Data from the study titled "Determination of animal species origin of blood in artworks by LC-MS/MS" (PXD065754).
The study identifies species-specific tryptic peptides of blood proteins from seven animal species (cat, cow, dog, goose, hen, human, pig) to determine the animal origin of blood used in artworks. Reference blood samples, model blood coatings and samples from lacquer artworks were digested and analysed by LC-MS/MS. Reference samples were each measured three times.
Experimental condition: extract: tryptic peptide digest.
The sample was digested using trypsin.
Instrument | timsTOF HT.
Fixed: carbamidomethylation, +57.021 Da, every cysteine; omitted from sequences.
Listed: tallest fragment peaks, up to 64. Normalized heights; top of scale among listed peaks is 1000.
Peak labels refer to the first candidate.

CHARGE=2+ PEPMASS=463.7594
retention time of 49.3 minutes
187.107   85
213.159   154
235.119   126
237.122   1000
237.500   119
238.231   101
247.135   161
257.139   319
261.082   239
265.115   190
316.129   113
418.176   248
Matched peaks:
213.159,b2
237.122,y2
Putative peptide: VLRAYSFA (very weak, 30%)
Neutral mass: 925.504 Da